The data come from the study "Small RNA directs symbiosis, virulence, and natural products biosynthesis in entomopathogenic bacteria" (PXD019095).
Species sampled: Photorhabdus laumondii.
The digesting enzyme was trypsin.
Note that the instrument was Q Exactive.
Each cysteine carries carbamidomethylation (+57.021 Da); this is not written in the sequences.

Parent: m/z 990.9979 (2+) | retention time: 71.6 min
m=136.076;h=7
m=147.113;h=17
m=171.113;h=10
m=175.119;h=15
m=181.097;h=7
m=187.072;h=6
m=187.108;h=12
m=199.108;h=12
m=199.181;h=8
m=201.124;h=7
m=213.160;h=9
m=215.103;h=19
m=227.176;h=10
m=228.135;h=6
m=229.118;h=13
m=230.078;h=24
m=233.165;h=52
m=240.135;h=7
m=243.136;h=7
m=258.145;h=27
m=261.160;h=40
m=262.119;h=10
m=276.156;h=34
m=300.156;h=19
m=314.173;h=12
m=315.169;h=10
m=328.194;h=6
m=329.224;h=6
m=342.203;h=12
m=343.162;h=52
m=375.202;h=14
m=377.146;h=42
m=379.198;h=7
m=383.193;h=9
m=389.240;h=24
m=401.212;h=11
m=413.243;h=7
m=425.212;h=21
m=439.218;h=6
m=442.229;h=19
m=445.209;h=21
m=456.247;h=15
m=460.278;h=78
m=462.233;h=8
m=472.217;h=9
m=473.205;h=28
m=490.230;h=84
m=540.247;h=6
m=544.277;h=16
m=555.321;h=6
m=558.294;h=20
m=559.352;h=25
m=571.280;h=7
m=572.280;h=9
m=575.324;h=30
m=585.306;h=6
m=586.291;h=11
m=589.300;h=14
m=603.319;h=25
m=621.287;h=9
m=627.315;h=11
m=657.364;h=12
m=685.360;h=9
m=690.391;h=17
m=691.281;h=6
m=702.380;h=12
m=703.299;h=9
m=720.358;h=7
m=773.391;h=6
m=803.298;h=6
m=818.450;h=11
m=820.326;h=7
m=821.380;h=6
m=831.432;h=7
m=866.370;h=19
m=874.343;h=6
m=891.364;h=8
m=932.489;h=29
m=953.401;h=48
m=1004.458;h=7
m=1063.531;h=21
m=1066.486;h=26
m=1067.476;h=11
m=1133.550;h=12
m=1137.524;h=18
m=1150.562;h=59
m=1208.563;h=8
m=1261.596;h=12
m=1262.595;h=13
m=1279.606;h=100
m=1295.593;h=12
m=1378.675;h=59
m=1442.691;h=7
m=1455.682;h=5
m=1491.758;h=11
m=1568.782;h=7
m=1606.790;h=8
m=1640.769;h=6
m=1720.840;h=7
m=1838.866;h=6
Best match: LFNDLVESMNQMVAIEK (confidence 0.99)
Calculated mass: 1979.9696 Da | Cleavages seen: 14 of 16 | Taxon: Photorhabdus laumondii | Residues whose order the peaks leave open: L1-F2, M12-V13
Annotated peaks: 147.113 y1, 171.113 VA internal, 201.124 DL-CO internal, 213.160 LV internal, 229.118 DL internal, 230.078 ND internal, 233.165 a2, 243.136 IE internal, 258.145 y2-H2O, 261.160 b2, 262.119 FN internal, 276.156 y2, 314.173 AIE internal, 342.203 LVE internal, 343.162 NDL internal, 375.202 b3, 377.146 FND internal, 389.240 y3, 413.243 VAIE internal, 442.229 NDLV internal, 460.278 y4, 462.233 a4, 472.217 b4-H2O, 473.205 b4-NH3, 490.230 b4, 575.324 a5, 585.306 b5-H2O, 586.291 b5-NH3, 603.319 b5, 685.360 b6-NH3, 690.391 y6, 702.380 b6, 818.450 y7, 831.432 b7, 932.489 y8, 1063.531 y9, 1150.562 y10, 1261.596 y11-H2O, 1262.595 y11-H2O isotope, 1279.606 y11, 1378.675 y12, 1491.758 y13, 1606.790 y14, 1720.840 y15